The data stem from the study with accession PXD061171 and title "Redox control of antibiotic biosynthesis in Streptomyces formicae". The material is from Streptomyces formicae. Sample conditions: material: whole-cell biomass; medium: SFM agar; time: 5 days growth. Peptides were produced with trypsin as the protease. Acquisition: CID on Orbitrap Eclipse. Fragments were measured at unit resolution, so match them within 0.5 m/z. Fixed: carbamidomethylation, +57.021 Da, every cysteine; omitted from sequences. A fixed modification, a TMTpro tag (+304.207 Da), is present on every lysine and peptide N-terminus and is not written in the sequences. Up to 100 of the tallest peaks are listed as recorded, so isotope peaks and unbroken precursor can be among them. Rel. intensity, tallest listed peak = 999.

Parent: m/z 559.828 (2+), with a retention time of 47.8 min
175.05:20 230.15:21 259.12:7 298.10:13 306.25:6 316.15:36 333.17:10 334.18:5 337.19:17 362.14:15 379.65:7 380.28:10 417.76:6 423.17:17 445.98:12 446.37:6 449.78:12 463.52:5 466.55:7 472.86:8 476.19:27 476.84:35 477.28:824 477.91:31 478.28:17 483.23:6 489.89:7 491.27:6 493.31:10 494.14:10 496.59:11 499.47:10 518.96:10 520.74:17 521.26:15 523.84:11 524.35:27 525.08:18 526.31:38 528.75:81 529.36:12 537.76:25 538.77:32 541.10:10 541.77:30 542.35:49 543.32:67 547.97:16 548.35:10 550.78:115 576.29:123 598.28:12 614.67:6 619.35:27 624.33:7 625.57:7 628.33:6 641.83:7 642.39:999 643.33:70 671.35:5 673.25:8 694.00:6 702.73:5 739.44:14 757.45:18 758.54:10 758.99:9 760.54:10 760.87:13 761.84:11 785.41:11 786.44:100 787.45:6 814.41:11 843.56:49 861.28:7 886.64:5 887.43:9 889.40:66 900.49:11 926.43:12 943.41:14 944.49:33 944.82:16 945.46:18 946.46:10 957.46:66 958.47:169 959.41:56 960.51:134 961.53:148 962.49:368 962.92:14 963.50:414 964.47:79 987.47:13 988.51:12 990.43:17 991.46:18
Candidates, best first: {"GDVPLGTR": 0.99}
Molecular formula: C42[13C]7H84N12[15N]2O15; Backbone bonds with an ion: 5 of 7; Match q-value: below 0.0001; Protein match: Flagellar hook-length control protein FliK (KY5_7610, A0A291QM47); Position in protein: 157-164; Organism: Streptomyces formicae; Order taken from the database: G1-D2, P4-L5
Annotation: 175.05 (y1) | 316.15 (y3-NH3) | 477.28 (b2) | 526.31 (y5-NH3) | 543.32 (y5) | 550.78 (prec-H2O²⁺) | 576.29 (b3) | 642.39 (y6) | 643.33 (y6+i) | 786.44 (b5) | 787.45 (b5+i) | 843.56 (b6) | 944.49 (b7)